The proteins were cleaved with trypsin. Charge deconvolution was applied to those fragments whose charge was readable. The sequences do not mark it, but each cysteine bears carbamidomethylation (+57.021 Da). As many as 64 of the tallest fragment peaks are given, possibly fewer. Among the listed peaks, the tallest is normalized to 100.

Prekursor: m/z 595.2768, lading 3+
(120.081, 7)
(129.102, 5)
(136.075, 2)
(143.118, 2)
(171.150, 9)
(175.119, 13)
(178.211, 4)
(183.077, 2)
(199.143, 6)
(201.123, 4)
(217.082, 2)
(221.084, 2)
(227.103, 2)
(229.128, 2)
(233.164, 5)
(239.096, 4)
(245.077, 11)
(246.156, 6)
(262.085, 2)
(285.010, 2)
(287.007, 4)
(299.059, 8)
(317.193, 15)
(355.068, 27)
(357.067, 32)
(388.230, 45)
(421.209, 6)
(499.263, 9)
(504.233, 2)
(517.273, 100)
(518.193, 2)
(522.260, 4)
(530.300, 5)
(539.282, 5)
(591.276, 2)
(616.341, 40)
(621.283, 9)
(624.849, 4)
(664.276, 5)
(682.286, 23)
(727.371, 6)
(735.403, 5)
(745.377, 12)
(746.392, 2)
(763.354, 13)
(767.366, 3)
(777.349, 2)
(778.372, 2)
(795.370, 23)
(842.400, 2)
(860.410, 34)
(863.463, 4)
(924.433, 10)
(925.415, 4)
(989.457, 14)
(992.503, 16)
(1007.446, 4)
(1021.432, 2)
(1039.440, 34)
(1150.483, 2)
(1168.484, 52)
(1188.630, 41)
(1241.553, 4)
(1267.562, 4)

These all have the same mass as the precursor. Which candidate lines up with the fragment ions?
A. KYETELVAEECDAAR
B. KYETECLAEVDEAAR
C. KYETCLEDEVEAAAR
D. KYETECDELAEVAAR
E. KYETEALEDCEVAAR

(C)

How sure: 99%
Fragment matches:
136.075	imm Y
175.119	y(1)
217.082	int(ED-CO)
229.128	y(2)-NH3
245.077	int(ED)
246.156	y(2)
262.085	int(TC)
317.193	y(3)
388.230	y(4)
421.209	b(3)
499.263	y(5)-H2O
517.273	y(5)
518.193	int(CLED)
522.260	b(4)
616.341	y(6)
664.276	b(5)-H2O
682.286	b(5)
727.371	y(7)-H2O
745.377	y(7)
795.370	b(6)
842.400	y(8)-H2O
860.410	y(8)
989.457	y(9)
1021.432	b(8)-H2O
1039.440	b(8)
1168.484	b(9)
1267.562	b(10)